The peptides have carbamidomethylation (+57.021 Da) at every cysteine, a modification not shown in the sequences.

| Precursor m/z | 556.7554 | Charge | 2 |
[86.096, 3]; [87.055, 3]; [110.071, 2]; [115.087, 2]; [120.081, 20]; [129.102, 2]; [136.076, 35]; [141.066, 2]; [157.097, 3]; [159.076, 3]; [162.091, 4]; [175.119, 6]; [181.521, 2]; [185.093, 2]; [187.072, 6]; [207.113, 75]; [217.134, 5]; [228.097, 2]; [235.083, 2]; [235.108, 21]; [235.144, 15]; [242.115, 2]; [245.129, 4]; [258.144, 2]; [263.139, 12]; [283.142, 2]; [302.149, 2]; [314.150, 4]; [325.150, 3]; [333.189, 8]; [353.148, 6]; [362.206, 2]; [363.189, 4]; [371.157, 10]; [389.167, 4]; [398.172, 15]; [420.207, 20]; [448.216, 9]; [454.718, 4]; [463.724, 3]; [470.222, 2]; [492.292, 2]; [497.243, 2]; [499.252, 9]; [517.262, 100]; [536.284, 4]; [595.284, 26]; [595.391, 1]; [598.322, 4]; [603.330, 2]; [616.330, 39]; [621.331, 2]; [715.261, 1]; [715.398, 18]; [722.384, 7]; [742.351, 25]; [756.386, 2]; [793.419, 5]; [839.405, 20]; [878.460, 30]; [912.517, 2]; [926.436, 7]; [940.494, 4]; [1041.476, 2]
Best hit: ADSPFFDSAR 0.99
Mass error: +2.5 ppm
Cleavages seen: 8 of 9
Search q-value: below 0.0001
Source protein: Vacuolar proton translocating ATPase subunit, putative (TGME49_290720, S8F3H5)
Organism: Toxoplasma gondii
Assignments:
m/z 120.08: imm(F)
m/z 159.08: a(2)
m/z 175.12: y(1)
m/z 187.07: b(2)
m/z 333.19: y(3)
m/z 353.15: b(4)-H2O
m/z 371.16: b(4)
m/z 420.21: y(7)++
m/z 448.22: y(4)
m/z 454.72: y(8)-H2O++
m/z 463.72: y(8)++
m/z 595.28: y(5)
m/z 742.35: y(6)
m/z 839.41: y(7)
m/z 926.44: y(8)
m/z 1041.48: y(9)

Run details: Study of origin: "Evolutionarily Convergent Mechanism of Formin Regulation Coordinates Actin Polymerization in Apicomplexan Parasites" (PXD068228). Organism(s): Toxoplasma gondii ME49. Experimental condition: strain: ME49; extract: in-gel tryptic digest. The digestion used trypsin. Instrument: Orbitrap Eclipse.